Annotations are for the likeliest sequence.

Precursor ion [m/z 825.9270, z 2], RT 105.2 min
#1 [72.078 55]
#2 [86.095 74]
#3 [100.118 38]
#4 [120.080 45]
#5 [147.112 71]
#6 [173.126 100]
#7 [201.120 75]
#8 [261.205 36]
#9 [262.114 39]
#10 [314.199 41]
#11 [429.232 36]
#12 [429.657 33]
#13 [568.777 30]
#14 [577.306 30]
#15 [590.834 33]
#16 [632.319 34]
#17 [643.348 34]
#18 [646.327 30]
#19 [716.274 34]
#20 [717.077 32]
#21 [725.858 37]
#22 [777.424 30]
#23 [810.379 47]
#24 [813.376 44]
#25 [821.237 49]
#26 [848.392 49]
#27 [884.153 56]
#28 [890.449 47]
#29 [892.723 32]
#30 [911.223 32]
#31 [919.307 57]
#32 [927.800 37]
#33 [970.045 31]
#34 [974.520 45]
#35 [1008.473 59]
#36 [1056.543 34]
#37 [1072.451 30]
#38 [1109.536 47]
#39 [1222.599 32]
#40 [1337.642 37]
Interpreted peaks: 173.126: a2; 201.120: b2; 86.095: Imm-L/I; 147.112: y1; 1008.473: y9; 72.078: Imm-V; 1109.536: y10; 725.858: y13^2+; 1337.642: y12; 429.232: b4; 1056.543: b10-18; 1222.599: y11; 777.424: y7; 577.306: y5
Proposed peptides:
  SLLDLTCQTVADMIK | 0.99
Modified residues: none | Molecular formula: C70H123N17O24S2 | Theoretical neutral mass: 1649.8368 Da | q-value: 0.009 | Measured neutral mass: 1649.839 Da | Order not shown by the fragments: S1-L2, C7-Q8, T9-V10, A11-I14

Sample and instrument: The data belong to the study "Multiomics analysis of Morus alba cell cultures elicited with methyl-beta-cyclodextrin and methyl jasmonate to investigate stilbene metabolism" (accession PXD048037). The sample under study is from Morus alba. Lyophilized cells washed, phenol protein extraction, methanol/ammonium acetate precipitation, trypsin digestion, C18 cleanup; Agilent 1290 UHPLC with AdvanceBio Peptide mapping column, 3-40% ACN gradient, 6550 iFunnel Q-TOF, Auto MS/MS top 20, label-free. Sample conditions: material: suspension culture cells; extract: total protein, phenol extraction, tryptic digest. Protein digestion was performed with trypsin. Peptides were fragmented with CID and the spectra were recorded on 6550 iFunnel Q-TOF LC/MS.